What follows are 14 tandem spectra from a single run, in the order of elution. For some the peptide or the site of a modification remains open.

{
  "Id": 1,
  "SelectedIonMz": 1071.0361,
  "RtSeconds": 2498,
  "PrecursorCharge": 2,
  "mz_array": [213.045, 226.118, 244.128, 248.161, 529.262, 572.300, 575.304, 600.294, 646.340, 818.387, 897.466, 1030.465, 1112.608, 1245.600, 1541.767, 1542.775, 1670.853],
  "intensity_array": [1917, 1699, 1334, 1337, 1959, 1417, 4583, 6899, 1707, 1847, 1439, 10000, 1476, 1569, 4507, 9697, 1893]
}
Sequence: LDDKGAPTVTIPDGDAPTETK [fairly high, 90%]
PTMs: none; Calculated mass: 2140.0536 Da; Matched intensity: 70%
Assignments:
ion	m/z
y10	1030.47
b6	600.29
y5	575.30
y15	1541.77
b5	529.26
y8	818.39
y6	646.34
int(GAP)	226.12
b9	897.47
a6	572.30
y2	248.16
int(DK)	244.13

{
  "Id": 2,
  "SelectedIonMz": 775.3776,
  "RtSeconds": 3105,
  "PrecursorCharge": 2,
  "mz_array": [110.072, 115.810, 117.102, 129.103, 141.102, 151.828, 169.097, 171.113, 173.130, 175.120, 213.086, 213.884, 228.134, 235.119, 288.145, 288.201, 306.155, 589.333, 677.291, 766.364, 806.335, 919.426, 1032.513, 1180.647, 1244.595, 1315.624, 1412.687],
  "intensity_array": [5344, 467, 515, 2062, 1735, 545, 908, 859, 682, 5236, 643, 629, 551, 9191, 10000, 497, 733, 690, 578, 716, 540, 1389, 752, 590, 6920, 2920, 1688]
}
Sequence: HPAPDILESWNDR [high, 99%]
PTMs: none; Calculated mass: 1548.7321 Da; Matched intensity: 86%
Assignments:
ion	m/z
b3-H2O	288.15
b2	235.12
y10	1244.60
immonium H	110.07
y1	175.12
y11	1315.62
int(PA-CO)	141.10
y12	1412.69
y7	919.43
int(PA)	169.10
y8	1032.51
b3	306.16
precursor-H2O++	766.36
int(PD)	213.09
y5	677.29
y6	806.34

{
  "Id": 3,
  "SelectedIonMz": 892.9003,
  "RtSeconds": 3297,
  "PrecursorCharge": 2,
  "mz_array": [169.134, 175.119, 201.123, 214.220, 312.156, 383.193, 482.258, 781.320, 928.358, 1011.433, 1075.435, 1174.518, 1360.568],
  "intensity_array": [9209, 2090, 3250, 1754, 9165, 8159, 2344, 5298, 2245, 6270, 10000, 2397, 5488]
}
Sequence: EVPVDAVFM[+15.9949]GSC[+57.0215]TNSR [medium, 80%] / DIPVDAVFM[+15.9949]GSC[+57.0215]TNSR [very low, 10%]
The evidence is split between these peptides.
Assignments for the first candidate:
ion	m/z
y9	1075.44
int(PVD)	312.16
int(PVDA)	383.19
y9-CH4SO	1011.43
y12	1360.57
y7	781.32
a2	201.12
y10	1174.52
y8	928.36
y1	175.12

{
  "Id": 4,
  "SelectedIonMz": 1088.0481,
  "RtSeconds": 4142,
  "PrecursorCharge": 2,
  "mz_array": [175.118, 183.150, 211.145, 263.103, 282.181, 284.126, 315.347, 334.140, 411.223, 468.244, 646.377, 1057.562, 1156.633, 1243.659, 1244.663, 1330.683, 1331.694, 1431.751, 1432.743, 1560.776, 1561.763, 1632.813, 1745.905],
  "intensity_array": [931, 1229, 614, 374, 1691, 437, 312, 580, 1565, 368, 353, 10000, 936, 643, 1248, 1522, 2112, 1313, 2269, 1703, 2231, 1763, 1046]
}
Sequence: FDAPLAETSSVPSVEQTQLR [fairly high, 90%]
PTMs: none; Calculated mass: 2174.0855 Da; Matched intensity: 79%
Assignments:
ion	m/z
y9	1057.56
y13 isotope	1432.74
y12 isotope	1331.69
y14	1560.78
int(APL)	282.18
int(PLAE)	411.22
y12	1330.68
y13	1431.75
int(PL-CO)	183.15
y10	1156.63
y1	175.12
y11	1243.66
int(PL)	211.15
b3	334.14
int(DAP)	284.13
b2	263.10

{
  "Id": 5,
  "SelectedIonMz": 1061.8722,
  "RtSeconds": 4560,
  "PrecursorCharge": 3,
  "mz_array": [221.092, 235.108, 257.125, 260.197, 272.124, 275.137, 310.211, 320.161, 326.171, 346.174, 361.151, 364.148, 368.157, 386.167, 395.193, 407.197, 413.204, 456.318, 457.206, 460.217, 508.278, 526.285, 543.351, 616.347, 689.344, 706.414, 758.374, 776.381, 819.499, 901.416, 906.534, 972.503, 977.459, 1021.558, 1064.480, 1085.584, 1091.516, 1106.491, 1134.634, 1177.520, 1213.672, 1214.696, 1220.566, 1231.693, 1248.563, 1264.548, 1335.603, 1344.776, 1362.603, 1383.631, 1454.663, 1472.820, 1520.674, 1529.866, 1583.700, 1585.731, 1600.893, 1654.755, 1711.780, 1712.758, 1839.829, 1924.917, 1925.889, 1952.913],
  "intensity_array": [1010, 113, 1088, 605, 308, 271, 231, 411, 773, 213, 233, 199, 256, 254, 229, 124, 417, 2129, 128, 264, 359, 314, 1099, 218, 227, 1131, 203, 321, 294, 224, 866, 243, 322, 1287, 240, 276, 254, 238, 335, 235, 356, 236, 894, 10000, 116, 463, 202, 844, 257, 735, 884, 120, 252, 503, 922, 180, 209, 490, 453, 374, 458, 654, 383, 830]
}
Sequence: GYVSATQNRNEYAEAGQIPIDSIYSPVLK [high, 99%]
PTMs: none; Calculated mass: 3182.5884 Da; Matched intensity: 82%
Assignments:
ion	m/z
y11	1231.69
y4	456.32
y9	1021.56
y6	706.41
y5	543.35
int(AGQ)	257.13
b2	221.09
b14	1583.70
b11	1220.57
b13	1454.66
y8	906.53
y12	1344.78
b18	1952.91
int(PID)	326.17
b12	1383.63
a18	1924.92
y2	260.20
y14	1529.87
b15	1654.76
b17	1839.83
b16	1711.78
int(PIDS)	413.20
b3	320.16
y11-H2O	1213.67
y10	1134.63
int(PIDSI)	526.29
int(AEA)	272.12
y7	819.50
b5-H2O	460.22
int(EAGQ)	386.17
b10	1091.52
int(PVL)	310.21
y11++	616.35
y15	1600.89
int(EYA)	364.15
b4	407.20
int(YA)	235.11

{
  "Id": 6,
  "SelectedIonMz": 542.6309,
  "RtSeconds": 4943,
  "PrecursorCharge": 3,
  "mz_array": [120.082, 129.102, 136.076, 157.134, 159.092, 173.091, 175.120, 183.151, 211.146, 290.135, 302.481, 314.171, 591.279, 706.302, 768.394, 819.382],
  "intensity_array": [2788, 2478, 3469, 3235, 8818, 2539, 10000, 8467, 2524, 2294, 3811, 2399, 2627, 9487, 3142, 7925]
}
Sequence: LAELVAPLIDDETAR [fairly high, 90%]
PTMs: none; Calculated mass: 1624.8672 Da; Matched intensity: 65%
Assignments:
ion	m/z
y1	175.12
y6	706.30
int(PL-CO)	183.15
y7	819.38
a2	157.13
y5	591.28
int(TA)	173.09
int(PL)	211.15
b3	314.17

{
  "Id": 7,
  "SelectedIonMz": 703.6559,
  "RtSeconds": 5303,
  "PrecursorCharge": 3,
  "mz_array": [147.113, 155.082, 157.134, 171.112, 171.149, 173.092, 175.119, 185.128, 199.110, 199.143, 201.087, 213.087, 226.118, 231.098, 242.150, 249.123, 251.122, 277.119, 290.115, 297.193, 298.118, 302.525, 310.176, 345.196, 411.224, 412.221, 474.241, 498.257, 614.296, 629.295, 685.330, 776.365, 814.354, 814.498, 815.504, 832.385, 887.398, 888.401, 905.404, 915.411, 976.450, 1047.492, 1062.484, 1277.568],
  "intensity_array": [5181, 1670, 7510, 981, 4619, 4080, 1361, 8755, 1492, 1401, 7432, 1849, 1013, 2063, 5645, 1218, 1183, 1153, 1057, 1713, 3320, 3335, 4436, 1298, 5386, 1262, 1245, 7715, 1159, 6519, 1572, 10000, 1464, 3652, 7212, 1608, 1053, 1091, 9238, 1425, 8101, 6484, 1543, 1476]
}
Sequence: LAGMTGTAETEAAEFMSTYK [high, 99%]
PTMs: none; Calculated mass: 2107.9442 Da; Matched intensity: 77%
Assignments:
ion	m/z
y6	776.37
y7	905.40
b2	185.13
y8	976.45
y4	498.26
a2	157.13
int(AE)	201.09
y5	629.30
y9	1047.49
b3	242.15
y3	411.22
y1	147.11
y2	310.18
int(TA)	173.09
int(ET)	231.10
int(ET-H2O)	213.09
int(TA-H2O)	155.08
b9	832.39
b8-H2O	685.33
b11	1062.48
y11	1277.57
b10-H2O	915.41
b5	474.24
int(EF-CO)	249.12
b7-H2O	614.30
int(EF)	277.12
y7-H2O isotope	888.40
int(GMT)	290.12
y7-H2O	887.40

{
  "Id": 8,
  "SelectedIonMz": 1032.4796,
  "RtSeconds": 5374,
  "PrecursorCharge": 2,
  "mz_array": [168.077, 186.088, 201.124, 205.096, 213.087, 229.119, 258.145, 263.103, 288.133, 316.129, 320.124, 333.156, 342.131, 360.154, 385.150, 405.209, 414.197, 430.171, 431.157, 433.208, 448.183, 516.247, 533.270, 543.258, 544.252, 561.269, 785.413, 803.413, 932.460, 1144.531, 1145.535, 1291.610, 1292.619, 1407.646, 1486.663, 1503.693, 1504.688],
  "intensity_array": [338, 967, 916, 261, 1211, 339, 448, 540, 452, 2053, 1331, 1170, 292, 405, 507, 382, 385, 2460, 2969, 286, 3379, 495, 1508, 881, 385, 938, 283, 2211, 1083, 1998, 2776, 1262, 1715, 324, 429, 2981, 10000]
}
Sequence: QGFDIPDFPDEPTSLEEK [fairly high, 90%]
PTMs: none; Calculated mass: 2062.9371 Da; Matched intensity: 74%
Assignments:
ion	m/z
b4	448.18
y13	1503.69
b4-NH3	431.16
y10 isotope	1145.54
b4-H2O	430.17
y7	803.41
b3-NH3	316.13
y10	1144.53
y11 isotope	1292.62
a5	533.27
int(GFD)	320.12
y11	1291.61
int(PD)	213.09
b3	333.16
y8	932.46
b2	186.09
b5	561.27
int(SL)	201.12
b5-H2O	543.26
int(FD)	263.10
y2-H2O	258.15
y13-NH3	1486.66
int(PDF)	360.15
int(DI)	229.12
b2-H2O	168.08
int(PDE)	342.13
int(GFDI)	433.21
y7-H2O	785.41
int(GF)	205.10

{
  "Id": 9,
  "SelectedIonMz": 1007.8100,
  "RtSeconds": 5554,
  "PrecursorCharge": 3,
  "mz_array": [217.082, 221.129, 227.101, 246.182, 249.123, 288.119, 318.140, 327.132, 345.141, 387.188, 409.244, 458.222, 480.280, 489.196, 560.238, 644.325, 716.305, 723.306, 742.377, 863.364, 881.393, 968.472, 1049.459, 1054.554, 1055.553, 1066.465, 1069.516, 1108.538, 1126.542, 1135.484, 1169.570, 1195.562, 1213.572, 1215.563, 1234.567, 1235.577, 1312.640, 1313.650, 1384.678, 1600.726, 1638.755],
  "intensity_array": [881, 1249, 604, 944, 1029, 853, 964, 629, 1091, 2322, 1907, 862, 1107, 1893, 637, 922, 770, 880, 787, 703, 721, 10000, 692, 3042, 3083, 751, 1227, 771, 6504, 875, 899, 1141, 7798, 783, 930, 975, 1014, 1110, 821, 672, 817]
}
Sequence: FTSETDSINASVLGTDAVSGTPEFDAYVK [fairly high, 90%]
PTMs: none; Calculated mass: 3020.4139 Da; Matched intensity: 78%
Assignments:
ion	m/z
y8	968.47
y11	1213.57
y10	1126.54
int(LGTD)	387.19
y3	409.24
int(PEFD)	489.20
a2	221.13
y9	1069.52
y11-H2O	1195.56
y12 isotope	1313.65
y4	480.28
int(GTDA)	345.14
b2	249.12
y12	1312.64
b12-H2O isotope	1235.58
b3-H2O	318.14
y2	246.18
b12-H2O	1234.57
int(SE)	217.08
b11-H2O	1135.48
int(TDA)	288.12
b16	1638.76
y6	742.38
y10-H2O	1108.54
b10	1066.47
b8	881.39
int(PEFDA)	560.24
int(PE)	227.10

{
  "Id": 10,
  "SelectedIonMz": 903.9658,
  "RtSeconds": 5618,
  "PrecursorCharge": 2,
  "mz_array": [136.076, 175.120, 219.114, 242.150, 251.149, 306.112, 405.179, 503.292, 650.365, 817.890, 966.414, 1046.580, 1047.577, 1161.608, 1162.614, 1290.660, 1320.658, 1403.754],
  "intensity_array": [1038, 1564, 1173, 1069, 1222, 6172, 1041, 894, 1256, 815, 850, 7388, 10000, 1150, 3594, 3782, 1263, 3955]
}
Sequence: TGM[+15.9949]VLQDPWLFAGSIR [fairly high, 90%]
PTMs: oxidation on M3; Calculated mass: 1805.9134 Da; Matched intensity: 45%
Assignments:
ion	m/z
y9	1046.58
b3	306.11
y1	175.12
y6	650.37
int(FA)	219.11
y10	1161.61
int(LQ)	242.15
b4	405.18
y5	503.29

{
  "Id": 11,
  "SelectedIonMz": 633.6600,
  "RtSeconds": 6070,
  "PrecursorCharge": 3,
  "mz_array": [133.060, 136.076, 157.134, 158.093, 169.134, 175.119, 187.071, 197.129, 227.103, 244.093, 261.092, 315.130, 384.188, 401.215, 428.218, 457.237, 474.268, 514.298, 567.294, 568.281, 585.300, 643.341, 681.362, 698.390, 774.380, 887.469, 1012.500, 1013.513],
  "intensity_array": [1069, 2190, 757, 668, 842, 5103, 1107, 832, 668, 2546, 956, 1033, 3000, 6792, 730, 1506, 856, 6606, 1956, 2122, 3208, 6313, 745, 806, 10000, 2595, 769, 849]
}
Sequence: QTVQQIADQLMELPER [high, 99%]
PTMs: none; Calculated mass: 1897.9568 Da; Matched intensity: 85%
Assignments:
ion	m/z
y6	774.38
y3	401.22
y4	514.30
y5	643.34
y1	175.12
b5	585.30
y3-NH3	384.19
y7	887.47
int(DQ)	244.09
b5-H2O	567.29
b4	457.24
int(AD)	187.07
int(ADQ)	315.13
int(ME)	261.09
b6	698.39
b9	1012.50
b6-NH3	681.36
y1-NH3	158.09
int(PE)	227.10

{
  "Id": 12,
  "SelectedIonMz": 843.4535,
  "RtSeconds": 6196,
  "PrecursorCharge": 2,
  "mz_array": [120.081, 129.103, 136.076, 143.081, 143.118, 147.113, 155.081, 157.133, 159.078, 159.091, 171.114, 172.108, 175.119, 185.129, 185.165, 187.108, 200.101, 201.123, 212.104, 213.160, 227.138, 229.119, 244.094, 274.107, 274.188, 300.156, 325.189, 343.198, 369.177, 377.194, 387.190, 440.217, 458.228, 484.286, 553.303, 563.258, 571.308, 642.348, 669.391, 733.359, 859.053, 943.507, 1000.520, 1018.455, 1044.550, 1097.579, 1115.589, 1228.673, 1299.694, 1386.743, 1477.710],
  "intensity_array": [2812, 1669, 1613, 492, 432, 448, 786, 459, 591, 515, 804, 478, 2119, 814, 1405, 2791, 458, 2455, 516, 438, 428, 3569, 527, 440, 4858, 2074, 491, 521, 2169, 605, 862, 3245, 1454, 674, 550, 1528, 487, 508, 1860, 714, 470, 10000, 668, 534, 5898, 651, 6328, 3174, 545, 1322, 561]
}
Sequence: DLASALATPIAVGEAMR [fairly high, 90%]
PTMs: none; Calculated mass: 1684.8818 Da; Matched intensity: 68%
Assignments:
ion	m/z
y9	943.51
y11	1115.59
y10	1044.55
b2	229.12
b5-H2O	440.22
y12	1228.67
a2	201.12
b4-H2O	369.18
y1	175.12
b3	300.16
y5	563.26
b5	458.23
y14	1386.74
b4	387.19
int(LA)	185.13
int(AV)	171.11
y7	733.36
y11-H2O	1097.58
y3	377.19
int(AS)	159.08
b6-H2O	553.30
y13	1299.69
int(LASA)	343.20
b7	642.35
b6	571.31
int(LA-CO)	157.13
int(AV-CO)	143.12

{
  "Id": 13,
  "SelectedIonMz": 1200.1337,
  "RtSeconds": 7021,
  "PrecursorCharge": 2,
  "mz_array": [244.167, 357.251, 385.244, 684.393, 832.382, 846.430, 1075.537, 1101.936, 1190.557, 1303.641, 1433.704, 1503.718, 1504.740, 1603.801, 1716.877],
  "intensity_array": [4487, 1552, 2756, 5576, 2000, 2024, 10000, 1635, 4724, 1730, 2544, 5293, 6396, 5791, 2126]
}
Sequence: ITGILDALVAEIDPDQPWAHPK [fairly high, 90%]
PTMs: none; Calculated mass: 2398.2533 Da; Matched intensity: 65%
Assignments:
ion	m/z
y9	1075.54
b7	684.39
y13	1503.72
y10	1190.56
y2	244.17
b4	385.24
y7-NH3	846.43
y11	1303.64
a4	357.25

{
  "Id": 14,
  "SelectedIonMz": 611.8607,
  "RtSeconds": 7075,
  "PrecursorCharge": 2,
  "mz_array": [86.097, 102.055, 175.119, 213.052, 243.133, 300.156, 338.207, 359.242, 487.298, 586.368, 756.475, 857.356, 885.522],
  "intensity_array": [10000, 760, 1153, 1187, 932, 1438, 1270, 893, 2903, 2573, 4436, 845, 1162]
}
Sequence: [-17.0265]-QILEGLVQIAR [high, 99%]
PTMs: cyclisation to pyroglutamate on the N-terminus; Calculated mass: 1221.7081 Da; Matched intensity: 93%
Assignments:
ion	m/z
immonium L/I	86.10
y7	756.48
y4	487.30
y5	586.37
int(LEG)	300.16
b3	338.21
y8	885.52
y1	175.12
int(LE)	243.13
y3	359.24
immonium E	102.06

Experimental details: This sample is of Microbacterium sp. origin. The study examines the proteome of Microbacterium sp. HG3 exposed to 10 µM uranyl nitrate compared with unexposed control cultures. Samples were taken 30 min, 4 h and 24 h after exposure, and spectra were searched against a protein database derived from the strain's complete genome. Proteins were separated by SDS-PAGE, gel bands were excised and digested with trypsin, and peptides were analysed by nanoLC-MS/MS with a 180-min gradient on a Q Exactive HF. Digestion enzyme: trypsin. Instrument of acquisition: Q Exactive HF.